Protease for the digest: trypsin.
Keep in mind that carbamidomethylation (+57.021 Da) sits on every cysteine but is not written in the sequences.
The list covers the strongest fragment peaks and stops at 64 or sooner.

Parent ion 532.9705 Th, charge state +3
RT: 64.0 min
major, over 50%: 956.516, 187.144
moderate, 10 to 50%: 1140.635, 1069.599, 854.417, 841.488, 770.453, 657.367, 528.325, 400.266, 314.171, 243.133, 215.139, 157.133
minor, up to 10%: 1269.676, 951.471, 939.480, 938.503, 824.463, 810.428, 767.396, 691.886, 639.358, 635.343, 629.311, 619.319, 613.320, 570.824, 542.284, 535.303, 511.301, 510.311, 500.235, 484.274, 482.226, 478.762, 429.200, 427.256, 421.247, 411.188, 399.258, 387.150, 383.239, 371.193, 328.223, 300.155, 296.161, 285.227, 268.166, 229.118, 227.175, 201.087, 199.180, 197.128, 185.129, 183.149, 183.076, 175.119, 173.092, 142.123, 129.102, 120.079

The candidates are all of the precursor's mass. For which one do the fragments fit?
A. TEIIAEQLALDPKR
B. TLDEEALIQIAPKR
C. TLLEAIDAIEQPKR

Selected: C, TLLEAIDAIEQPKR. Matched ions (b and y): 6 for A, 4 for B and 17 for C.

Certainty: 0.99
Assignments: int. AI-CO (157.133); int. EA-CO (173.092); y(1) (175.119); int. EA-H2O (183.076); int. AI (185.129); a(2) (187.144); b(2)-H2O (197.128); int. LL-CO (199.180); int. EA (201.087); b(2) (215.139); int. LL (227.175); int. ID (229.118); int. LE (243.133); int. LEA-H2O (296.161); int. AID (300.155); int. LEA (314.171); b(3) (328.223); int. IEQ (371.193); y(3)-NH3 (383.239); y(3) (400.266); y(7)^2 (421.247); int. LLEA (427.256); int. EAID (429.200); y(8)^2 (478.762); y(4)-H2O (510.311); y(4)-NH3 (511.301); y(4) (528.325); y(9)^2 (535.303); y(10)^2 (570.824); y(11)^2 (635.343); y(5)-H2O (639.358); y(5) (657.367); y(12)^2 (691.886); y(6) (770.453); y(7)-NH3 (824.463); y(7) (841.488); y(8)-H2O (938.503); y(8)-NH3 (939.480); y(8) (956.516); y(10) (1140.635); y(11) (1269.676)